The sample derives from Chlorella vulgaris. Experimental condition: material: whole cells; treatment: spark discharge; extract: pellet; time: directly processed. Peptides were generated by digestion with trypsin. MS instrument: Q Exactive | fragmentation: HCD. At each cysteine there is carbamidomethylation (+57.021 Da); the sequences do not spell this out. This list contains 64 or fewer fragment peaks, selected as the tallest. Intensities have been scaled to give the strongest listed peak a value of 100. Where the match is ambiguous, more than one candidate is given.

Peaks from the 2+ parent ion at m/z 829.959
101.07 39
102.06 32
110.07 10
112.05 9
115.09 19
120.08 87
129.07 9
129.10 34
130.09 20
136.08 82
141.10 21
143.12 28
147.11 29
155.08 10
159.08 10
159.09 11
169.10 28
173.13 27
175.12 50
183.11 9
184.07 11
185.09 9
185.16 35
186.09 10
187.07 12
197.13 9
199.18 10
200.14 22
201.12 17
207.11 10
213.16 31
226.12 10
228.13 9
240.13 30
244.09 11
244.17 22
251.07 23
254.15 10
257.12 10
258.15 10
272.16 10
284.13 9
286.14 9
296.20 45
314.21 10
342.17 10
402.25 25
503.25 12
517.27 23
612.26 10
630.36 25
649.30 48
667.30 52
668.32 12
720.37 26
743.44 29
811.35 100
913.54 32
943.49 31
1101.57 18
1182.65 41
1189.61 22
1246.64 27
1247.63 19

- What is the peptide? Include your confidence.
  * VLTVGEM(ox)GLLLDQVR (0.99)

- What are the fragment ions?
  175.12 y1
296.20 b3-H2O
1182.65 y11-CH4SO
101.07 imm Q
185.16 a2
913.54 y8
102.06 imm E
213.16 b2
240.13 internal TVG-H2O
743.44 y6
1246.64 y11
630.36 y5
402.25 y3
517.27 y4
258.15 internal TVG
314.21 b3
286.14 internal VGE

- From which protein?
  RNA polymerase Rpb4/RPC9 core domain-containing protein (D9Q98_008858, A0A9D4TIW9), residues 27 to 41.

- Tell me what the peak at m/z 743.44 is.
  Ion y6 is the peak at m/z 743.44: the last 6 residues (LLDQVR), charge 1+.

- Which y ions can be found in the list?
  y1, y3, y4, y5, y6, y8 and y11.

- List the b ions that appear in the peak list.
  b2 and b3.